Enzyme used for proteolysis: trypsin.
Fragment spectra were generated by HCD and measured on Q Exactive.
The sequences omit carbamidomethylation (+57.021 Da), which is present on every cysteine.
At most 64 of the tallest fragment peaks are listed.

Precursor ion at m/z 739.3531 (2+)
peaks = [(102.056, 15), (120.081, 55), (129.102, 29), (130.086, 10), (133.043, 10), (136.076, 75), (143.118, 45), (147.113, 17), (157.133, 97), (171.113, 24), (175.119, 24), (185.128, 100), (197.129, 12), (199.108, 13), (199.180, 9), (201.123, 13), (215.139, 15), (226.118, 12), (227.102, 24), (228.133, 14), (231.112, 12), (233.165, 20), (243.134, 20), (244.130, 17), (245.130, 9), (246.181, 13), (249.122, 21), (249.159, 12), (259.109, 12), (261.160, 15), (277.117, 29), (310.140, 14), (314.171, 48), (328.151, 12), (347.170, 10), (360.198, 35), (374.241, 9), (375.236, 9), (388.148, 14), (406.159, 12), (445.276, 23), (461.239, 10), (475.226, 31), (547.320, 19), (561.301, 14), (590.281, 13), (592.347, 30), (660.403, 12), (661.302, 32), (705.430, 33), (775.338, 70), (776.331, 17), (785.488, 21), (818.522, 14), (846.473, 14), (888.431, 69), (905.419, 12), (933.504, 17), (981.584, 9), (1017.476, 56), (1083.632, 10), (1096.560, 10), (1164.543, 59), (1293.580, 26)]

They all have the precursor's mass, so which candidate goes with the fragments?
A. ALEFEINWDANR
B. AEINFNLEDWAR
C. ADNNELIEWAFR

ALEFEINWDANR, candidate A. The b and y ion matches total 12 for A, 3 for B and 1 for C.

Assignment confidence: fairly confident
Assigned peaks: 102.056 -> imm E; 120.081 -> imm F; 157.133 -> a2; 175.119 -> y1; 185.128 -> b2; 215.139 -> int. LE-CO; 228.133 -> int. IN; 243.134 -> int. LE; 249.122 -> int. EF-CO; 259.109 -> int. EF-H2O; 277.117 -> int. EF; 314.171 -> b3; 360.198 -> y3; 388.148 -> int. EFE-H2O; 406.159 -> int. EFE; 461.239 -> b4; 475.226 -> y4; 590.281 -> b5; 661.302 -> y5; 888.431 -> y7; 1017.476 -> y8; 1164.543 -> y9; 1293.580 -> y10